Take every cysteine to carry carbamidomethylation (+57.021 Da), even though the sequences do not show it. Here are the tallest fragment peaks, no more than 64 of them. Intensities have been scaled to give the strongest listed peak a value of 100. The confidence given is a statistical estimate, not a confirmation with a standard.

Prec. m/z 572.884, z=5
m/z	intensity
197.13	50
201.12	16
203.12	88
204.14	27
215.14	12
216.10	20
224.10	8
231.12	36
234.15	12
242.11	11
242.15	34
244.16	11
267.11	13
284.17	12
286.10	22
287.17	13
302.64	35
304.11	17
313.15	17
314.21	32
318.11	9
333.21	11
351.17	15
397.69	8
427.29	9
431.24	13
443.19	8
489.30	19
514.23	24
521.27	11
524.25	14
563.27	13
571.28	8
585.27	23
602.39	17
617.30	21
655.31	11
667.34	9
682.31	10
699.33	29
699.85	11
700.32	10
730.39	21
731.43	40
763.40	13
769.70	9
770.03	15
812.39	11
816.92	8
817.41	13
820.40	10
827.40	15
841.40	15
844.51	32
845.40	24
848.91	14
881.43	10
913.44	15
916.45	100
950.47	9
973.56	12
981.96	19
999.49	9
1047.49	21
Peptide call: AAVPSGASTGVHEAVELRDADKNAYM[+15.9949]GK
Confidence in the match: 90%
Molecular formula: C120H194N36O43S
Calculated mass: 2859.3821 Da
Intensity explained: 23%
Bond coverage: 12 of 27
Species: Echinococcus multilocularis
Observed mass: 2859.384 Da
Stretches of unproven order: A1-V3, G6-A7, S8-V11, A14-D21, K22-N23, G27-K28
Assigned peaks: b3 242.15, y2 204.14, y4 514.23, y5 585.27, y17(2+) 981.96, y16(2+) 913.44, y24(3+) 841.40, y7 827.40, y3 351.17, y21(3+) 13C 770.03, y15(2+) 848.91, y3-CH4SO 287.17, y5-CH4SO 521.27, y23(3+) 812.39, y16-CH4SO(2+) 881.43, y21(3+) 769.70, y15-CH4SO(2+) 816.92

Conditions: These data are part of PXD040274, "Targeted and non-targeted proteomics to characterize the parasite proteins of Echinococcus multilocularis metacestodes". Material from Echinococcus multilocularis was analysed. Recorded for this sample: material: metacestode vesicle tissue; method: nanoLC C18, Q Exactive, data-dependent label-free. Protein digestion was performed with trypsin. Fragmented using HCD.